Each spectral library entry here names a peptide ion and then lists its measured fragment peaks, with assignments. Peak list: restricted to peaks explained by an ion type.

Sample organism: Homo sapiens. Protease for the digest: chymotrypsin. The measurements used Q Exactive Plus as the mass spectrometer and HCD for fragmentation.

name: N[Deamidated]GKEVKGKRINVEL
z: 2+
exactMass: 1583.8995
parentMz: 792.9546
mz: [186.123, 243.133, 283.139, 301.149, 315.165, 357.213, 402.198, 412.181, 414.234, 430.192, 501.269, 511.252, 529.260, 578.368, 604.845, 613.352, 633.878, 642.885, 653.880, 654.377, 657.355, 662.887, 706.930, 718.408, 718.898, 726.932, 727.409, 735.442, 743.439, 783.952, 784.447, 842.474, 871.535, 928.555, 998.568, 1039.616, 1056.647, 1111.648, 1155.718, 1284.757]
int: [7, 6, 17, 11, 4, 3, 3, 14, 4, 41, 7, 8, 39, 3, 3, 13, 3, 9, 3, 7, 9, 30, 9, 6, 13, 3, 55, 61, 11, 41, 100, 3, 7, 58, 4, 3, 45, 4, 26, 16]
assignment: ["internal-GK", "y2-H2O+", "b3-H2O+", "b3+", "internal-GKE", "internal-KEV", "a4+", "b4-H2O+", "internal-GKEV", "b4+", "a5+", "b5-H2O+", "b5+", "y10++", "b11-NH3++", "b11++", "y11-H2O++", "y11++", "b12-H2O++", "b12-NH3++", "b6+", "b12++", "y12++", "b13-H2O++", "b13-NH3++", "y13-NH3++", "b13++", "y13++", "y6+", "precursor-H2O++", "precursor-NH3++", "b8+", "y7+", "y8+", "b9+", "y9-NH3+", "y9+", "b10+", "y10+", "y11+"]
Assignment confidence: 99%

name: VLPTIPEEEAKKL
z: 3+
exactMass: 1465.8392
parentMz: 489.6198
mz: [102.055, 132.102, 185.165, 213.159, 260.196, 418.902, 472.258, 528.798, 627.850, 750.440, 943.506]
int: [20, 12, 100, 29, 16, 42, 56, 8, 20, 20, 74]
assignment: ["E immonium", "y1+", "a2+", "b2+", "y2+", "y11+++", "y8++", "y9++", "y11++", "b7+", "y8+"]
Assignment confidence: 99%

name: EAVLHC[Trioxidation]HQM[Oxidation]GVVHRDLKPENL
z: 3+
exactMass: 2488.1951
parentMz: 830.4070
mz: [110.071, 201.087, 246.146, 472.240, 532.288, 550.300, 561.307, 610.839, 688.879, 762.401, 809.069, 809.402, 824.409, 826.417, 894.953, 895.456, 945.449, 970.453, 1000.478, 1009.488]
int: [72, 57, 33, 100, 32, 34, 41, 56, 40, 35, 45, 81, 95, 26, 31, 40, 26, 30, 27, 26]
assignment: ["H immonium", "b2+", "y2+", "y4+", "b5-H2O+", "b5+", "y9++", "y10++", "y12++", "y13++", "precursor-CH4SO+++", "precursor-CH4SO+++ isotope", "precursor-H2O+++", "y14++", "y15++", "y15++ isotope", "b16++", "y16++", "b17-H2O++", "b17++"]
Assignment confidence: 85%

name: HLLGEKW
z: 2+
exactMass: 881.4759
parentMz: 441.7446
mz: [102.055, 110.072, 159.092, 205.097, 223.155, 251.150, 300.155, 315.167, 333.192, 346.223, 364.235, 421.256, 428.251, 519.257, 522.304, 550.298, 632.344, 678.388, 745.418]
int: [8, 100, 45, 29, 61, 74, 7, 8, 18, 23, 7, 7, 7, 9, 6, 21, 18, 9, 11]
assignment: ["E immonium", "H immonium", "W immonium", "y1+", "a2+", "b2+", "internal-LGE", "internal-GEK", "y2+", "b3-H2O+", "b3+", "b4+", "internal-LGEK", "y4+", "a5+", "b5+", "y5+", "b6+", "y6+"]
Assignment confidence: 99%